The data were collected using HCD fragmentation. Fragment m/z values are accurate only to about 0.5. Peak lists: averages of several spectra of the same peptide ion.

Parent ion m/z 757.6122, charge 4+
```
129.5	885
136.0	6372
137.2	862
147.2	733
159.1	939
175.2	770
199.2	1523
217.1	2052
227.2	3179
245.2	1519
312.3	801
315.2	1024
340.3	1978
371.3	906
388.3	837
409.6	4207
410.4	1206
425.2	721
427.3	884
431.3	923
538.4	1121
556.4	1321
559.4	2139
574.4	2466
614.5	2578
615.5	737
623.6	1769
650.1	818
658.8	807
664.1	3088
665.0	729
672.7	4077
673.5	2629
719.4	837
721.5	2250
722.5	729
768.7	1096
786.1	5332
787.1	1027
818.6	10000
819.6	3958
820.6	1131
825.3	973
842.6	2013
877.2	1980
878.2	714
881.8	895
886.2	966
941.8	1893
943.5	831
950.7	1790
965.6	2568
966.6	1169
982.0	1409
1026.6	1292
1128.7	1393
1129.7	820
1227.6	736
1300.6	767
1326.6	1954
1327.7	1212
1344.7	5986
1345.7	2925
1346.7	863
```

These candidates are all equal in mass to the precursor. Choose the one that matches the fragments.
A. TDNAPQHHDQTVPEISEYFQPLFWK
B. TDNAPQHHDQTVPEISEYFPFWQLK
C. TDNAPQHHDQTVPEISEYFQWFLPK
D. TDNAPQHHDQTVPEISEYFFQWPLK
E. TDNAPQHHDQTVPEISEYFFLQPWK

Pick B, TDNAPQHHDQTVPEISEYFPFWQLK. Counting the matched b and y ions gives 14 for A, 17 for B, 14 for C, 14 for D and 14 for E.

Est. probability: 0.99
Assigned peaks: y6 at 818.6 | imm Y at 136.0 | b12 or y10 at 1344.7 | b14++ at 786.1 | b12++ at 672.7 | y6 isotope at 819.6 | b12-H2O++ at 664.1 | y7 at 965.6 | y4 at 574.4 | y5 or b13++ at 721.5 | b2 at 217.1 | y13++ or b15++ at 842.6 | b16-H2O++ at 877.2 | b12-H2O or y10-H2O at 1326.6 | b17++ at 950.7 | b11++ at 623.6 | b2-H2O at 199.2 | y8 at 1128.7 | y4-H2O at 556.4 | y7 isotope at 966.6 | b16++ at 886.2 | imm W at 159.1 | y3-NH3 at 371.3 | y3 at 388.3 | y8 isotope at 1129.7 | y1 at 147.2